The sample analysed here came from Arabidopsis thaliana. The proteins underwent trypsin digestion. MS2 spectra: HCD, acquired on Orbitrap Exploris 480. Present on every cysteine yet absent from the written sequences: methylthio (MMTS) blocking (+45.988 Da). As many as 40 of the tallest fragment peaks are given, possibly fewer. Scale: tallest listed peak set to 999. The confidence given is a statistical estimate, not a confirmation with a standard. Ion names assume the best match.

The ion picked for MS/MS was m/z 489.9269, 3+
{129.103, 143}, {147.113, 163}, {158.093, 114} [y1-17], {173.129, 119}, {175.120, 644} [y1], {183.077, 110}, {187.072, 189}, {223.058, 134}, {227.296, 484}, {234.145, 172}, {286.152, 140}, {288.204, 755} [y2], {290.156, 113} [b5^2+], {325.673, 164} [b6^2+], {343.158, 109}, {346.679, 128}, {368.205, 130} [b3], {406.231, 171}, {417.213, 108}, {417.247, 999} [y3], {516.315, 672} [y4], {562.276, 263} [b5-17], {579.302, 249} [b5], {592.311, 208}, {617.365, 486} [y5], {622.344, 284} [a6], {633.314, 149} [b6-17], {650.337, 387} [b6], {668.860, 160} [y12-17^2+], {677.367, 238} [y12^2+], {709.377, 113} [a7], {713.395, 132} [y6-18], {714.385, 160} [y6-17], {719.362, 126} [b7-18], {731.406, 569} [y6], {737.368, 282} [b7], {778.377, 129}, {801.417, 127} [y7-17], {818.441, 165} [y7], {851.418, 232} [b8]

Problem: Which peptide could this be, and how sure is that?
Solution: NPRPNASNTVELR [99%]

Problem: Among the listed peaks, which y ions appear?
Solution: y1, y2, y3, y4, y5, y6, y7 and y12.

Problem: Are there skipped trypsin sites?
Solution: No.

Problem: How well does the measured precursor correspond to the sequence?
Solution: Compared with the calculated m/z (489.9269), the error amounts to -0.1 ppm.

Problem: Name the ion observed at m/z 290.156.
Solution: m/z 290.156 is assigned as b5^2+, that is, the first 5 residues (NPRPN), charge 2+.